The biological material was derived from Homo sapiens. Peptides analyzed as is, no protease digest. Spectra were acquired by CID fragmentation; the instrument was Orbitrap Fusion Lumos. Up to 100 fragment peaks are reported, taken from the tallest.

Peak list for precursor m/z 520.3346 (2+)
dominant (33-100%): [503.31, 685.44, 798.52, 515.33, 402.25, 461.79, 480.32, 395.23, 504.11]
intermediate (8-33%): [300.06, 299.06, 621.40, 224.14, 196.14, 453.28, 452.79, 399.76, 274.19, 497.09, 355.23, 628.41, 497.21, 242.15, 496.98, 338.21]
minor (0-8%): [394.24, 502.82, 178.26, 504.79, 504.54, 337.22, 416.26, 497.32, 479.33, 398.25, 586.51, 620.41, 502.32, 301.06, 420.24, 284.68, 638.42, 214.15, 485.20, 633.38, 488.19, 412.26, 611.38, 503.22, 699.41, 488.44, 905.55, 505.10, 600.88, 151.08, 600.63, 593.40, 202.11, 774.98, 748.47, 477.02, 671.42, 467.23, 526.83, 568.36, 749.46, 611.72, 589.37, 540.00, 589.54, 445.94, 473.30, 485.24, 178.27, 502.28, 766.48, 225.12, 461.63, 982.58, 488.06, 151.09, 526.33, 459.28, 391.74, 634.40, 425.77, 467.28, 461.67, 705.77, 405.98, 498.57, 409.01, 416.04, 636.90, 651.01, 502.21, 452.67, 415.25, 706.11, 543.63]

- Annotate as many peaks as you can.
  274.19: y2, 402.25: y3, 515.33: y4, 628.41: y5, 685.44: y6, 798.52: y7, 399.76: y7 2+, 242.15: b2, 355.23: b3, 412.26: b4, 638.42: b6, 766.48: b7, 461.79: b8 2+, 497.32: y4-H2O, 224.14: b2-H2O, 225.12: b2-NH3, 337.22: b3-H2O, 338.21: b3-NH3, 394.24: b4-H2O, 395.23: b4-NH3, 620.41: b6-H2O, 621.40: b6-NH3, 748.47: b7-H2O, 749.46: b7-NH3, 905.55: b8-NH3, 452.79: b8-H2O 2+, 453.28: b8-NH3 2+, 214.15: a2, 398.25: int(IQR)

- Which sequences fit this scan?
  QLLGLIQRV, 99%

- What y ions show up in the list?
  y2, y3, y4, y5, y6 and y7.